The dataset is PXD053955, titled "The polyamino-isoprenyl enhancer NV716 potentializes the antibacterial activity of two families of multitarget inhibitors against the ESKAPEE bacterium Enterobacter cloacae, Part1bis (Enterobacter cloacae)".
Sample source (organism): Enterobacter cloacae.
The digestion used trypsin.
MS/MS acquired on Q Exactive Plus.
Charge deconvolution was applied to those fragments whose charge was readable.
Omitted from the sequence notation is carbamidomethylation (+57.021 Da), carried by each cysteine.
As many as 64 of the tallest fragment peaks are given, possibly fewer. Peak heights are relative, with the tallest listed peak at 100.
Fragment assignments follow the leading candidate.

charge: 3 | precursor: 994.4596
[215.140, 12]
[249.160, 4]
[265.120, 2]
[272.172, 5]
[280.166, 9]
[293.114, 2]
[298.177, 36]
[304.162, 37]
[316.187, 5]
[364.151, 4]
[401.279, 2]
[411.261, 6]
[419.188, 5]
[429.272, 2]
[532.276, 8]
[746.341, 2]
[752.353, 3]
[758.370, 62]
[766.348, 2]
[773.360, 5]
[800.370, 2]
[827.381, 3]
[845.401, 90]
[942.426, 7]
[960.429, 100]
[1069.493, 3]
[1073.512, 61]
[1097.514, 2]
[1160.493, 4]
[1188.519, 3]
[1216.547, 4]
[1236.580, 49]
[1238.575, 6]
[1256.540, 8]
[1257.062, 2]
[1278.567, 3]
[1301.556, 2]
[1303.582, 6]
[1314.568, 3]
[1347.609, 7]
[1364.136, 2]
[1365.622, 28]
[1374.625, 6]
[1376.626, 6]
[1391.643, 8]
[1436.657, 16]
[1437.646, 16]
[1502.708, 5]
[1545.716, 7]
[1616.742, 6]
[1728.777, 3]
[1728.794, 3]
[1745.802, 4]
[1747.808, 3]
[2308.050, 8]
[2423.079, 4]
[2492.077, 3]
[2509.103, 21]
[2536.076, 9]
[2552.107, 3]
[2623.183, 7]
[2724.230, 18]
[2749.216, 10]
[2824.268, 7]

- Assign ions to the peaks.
  y_2: 304.162
y_3: 419.188
y_4: 532.276
y_6: 758.370
y_7: 845.401
y_8: 960.429
y_9: 1073.512
y_10: 1236.580
y_11: 1365.622
y_12: 1436.657
b_2: 215.140
b_3: 316.187
b_4: 429.272
b_10: 1069.493
b_11: 1216.547
b_12: 1303.582
b_13: 1374.625
b_14: 1545.716
b_14 2+: 773.360
b_15: 1616.742
b_16: 1745.802
y_7-H2O: 827.381
y_8-H2O: 942.426
y_11-H2O: 1347.609
y_15-H2O: 1747.808
y_22-NH3: 2536.076
y_24-H2O: 2749.216
b_3-H2O: 298.177
b_4-H2O: 411.261
b_15-NH3 2+: 800.370
b_16-NH3: 1728.777
a_4: 401.279
int EY-CO: 265.120
int EY: 293.114
int AEY: 364.151

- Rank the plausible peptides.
  - ITTLSDDGEHFSAK(+43.01)AEYLDSPELDER (prob. 0.90)

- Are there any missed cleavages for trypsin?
  Missed cleavages: none.

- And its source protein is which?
  Lon protease (lon, A0A7H8UKE8), residues 100 to 125; it is shared, with other genes numbering 1.

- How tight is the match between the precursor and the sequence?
  Expected m/z 994.4597; deviation -0.1 ppm.